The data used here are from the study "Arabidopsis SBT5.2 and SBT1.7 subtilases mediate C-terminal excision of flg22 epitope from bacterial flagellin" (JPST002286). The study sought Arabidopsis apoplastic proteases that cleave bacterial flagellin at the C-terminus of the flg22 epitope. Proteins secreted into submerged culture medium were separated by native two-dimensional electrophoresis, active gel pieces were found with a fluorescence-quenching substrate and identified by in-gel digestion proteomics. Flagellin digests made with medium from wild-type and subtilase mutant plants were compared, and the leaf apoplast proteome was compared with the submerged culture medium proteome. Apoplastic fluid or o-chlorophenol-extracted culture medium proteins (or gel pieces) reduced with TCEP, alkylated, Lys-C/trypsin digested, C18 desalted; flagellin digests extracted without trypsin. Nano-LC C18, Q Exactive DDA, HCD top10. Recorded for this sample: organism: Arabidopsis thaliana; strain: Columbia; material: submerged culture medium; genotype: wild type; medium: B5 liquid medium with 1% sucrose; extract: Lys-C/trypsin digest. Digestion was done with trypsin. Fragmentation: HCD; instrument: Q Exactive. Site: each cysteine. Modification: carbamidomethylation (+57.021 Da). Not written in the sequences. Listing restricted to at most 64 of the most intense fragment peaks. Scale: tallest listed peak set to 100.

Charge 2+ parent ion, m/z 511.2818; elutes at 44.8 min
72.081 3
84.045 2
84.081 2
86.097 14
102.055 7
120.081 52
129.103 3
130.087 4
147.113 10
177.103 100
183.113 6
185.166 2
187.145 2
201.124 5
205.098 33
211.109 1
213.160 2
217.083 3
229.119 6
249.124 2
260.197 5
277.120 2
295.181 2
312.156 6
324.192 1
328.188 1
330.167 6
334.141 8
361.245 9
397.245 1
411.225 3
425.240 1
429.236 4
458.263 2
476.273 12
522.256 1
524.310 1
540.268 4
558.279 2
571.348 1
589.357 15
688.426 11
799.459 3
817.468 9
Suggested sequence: GFEVIDTIK, 99%
Theoretical neutral mass: 1020.5492 Da | Precursor error: -0.1 ppm | Precursor neutral mass: 1020.549 Da | Order not fixed by the main ion series: G1-F2
Interpreted peaks: 147.113 (y(1)); 260.197 (y(2)); 361.245 (y(3)); 476.273 (y(4)); 589.357 (y(5)); 295.181 (y(5)^2); 688.426 (y(6)); 817.468 (y(7)); 205.098 (b(2)); 334.141 (b(3)); 129.103 (y(1)-18); 130.087 (y(1)-17); 458.263 (y(4)-18); 571.348 (y(5)-18); 799.459 (y(7)-18); 177.103 (a(2)); 185.166 (internal-VI-28); 201.124 (internal-EV-28); 211.109 (internal-EV-18); 213.160 (internal-VI); 217.083 (internal-DT); 229.119 (internal-EV); 249.124 (internal-FE-28); 277.120 (internal-FE); 312.156 (internal-IDT-18); 328.188 (internal-VID); 330.167 (internal-IDT); 429.236 (internal-VIDT); 72.081 (imm V); 84.045 (imm E-18); 84.081 (imm K-17); 86.097 (imm L/I); 102.055 (imm E); 120.081 (imm F)